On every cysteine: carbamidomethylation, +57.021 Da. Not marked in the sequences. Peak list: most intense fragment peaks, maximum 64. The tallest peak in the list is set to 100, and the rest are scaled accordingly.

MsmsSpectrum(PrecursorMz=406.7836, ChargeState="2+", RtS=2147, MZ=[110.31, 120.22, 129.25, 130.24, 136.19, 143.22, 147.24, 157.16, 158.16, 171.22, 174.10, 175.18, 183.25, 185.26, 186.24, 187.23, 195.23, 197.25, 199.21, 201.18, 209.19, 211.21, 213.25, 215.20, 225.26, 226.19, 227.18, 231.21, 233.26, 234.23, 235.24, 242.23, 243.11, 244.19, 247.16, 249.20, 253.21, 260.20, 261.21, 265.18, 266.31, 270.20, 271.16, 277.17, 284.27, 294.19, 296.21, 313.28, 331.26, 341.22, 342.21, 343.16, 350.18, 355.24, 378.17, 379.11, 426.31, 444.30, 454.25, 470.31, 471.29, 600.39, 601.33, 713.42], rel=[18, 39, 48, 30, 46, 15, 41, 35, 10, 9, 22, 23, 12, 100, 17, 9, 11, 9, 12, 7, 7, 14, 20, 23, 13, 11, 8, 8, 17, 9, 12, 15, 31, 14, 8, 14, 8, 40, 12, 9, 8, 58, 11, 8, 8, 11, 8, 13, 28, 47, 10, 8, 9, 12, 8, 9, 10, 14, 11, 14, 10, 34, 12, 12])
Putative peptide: VLGVIALK
Confidence: 0.99
Modifications: none
Theoretical neutral mass: 811.5531 Da
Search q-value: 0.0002
Protein: Potassium-transporting ATPase ATP-binding subunit (kdpB, Q8X9F9)
Position in protein: 439-446
Taxon: Escherichia coli
Stretches of unproven order: none
Peak assignments:
- a2, 185.26
- b3, 270.20
- y1, 147.24
- y2, 260.20
- y6, 600.39
- y3, 331.26
- b2, 213.25
- a3 or y2-H2O, 242.23
- y4, 444.30
- y3-H2O, 313.28
- y6 13C, 601.33
- y7, 713.42
- b2-H2O, 195.23
- b3-NH3, 253.21

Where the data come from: Source species: Escherichia coli. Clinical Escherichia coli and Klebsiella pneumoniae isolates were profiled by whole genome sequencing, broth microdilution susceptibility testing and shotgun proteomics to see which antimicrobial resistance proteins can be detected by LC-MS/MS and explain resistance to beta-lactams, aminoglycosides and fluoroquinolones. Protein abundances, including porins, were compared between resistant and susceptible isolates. Protease: trypsin. Note that the data were acquired on Orbitrap Fusion Lumos with HCD fragmentation. Fragment m/z values are accurate only to about 0.5.